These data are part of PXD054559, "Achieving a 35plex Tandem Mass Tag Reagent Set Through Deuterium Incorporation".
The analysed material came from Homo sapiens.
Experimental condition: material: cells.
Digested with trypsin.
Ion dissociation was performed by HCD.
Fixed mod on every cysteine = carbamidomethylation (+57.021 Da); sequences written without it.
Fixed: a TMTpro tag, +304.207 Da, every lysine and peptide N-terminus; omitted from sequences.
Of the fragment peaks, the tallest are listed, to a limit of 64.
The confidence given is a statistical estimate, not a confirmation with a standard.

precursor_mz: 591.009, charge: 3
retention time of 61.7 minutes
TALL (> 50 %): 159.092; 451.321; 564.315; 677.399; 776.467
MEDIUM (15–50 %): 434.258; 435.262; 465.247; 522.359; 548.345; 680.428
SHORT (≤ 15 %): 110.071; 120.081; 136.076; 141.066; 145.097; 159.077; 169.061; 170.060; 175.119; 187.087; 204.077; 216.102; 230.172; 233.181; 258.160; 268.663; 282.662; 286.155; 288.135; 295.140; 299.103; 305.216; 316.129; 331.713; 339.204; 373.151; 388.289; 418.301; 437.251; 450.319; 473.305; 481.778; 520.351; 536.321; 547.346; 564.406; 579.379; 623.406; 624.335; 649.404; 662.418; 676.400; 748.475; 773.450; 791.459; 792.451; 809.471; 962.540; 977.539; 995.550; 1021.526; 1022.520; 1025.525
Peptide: CVLVWEGTAK
ID confidence: confident, 99%
Elemental formula: C68[13C]14H133N15[15N]4O21S
Cleavages seen: 9 of 9
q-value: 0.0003
Order not shown by the fragments: none
Labelled peaks: {"451.321": "y_1", "522.359": "y_2", "623.406": "y_3", "680.428": "y_4", "809.471": "y_5", "995.550": "y_6", "465.247": "b_1", "564.315": "b_2", "677.399": "b_3", "776.467": "b_4", "962.540": "b_5", "662.418": "y_4-H2O", "331.713": "y_4-H2O^2+", "791.459": "y_5-H2O", "792.451": "y_5-NH3", "977.539": "y_6-H2O", "437.251": "a_1", "536.321": "a_2", "649.404": "a_3", "748.475": "a_4", "141.066": "internal GT-H2O", "159.077": "internal GT", "258.160": "internal VW-CO", "286.155": "internal VW", "288.135": "internal WE-CO", "316.129": "internal WE", "373.151": "internal WEG", "159.092": "imm(W)", "305.216": "intact tag"}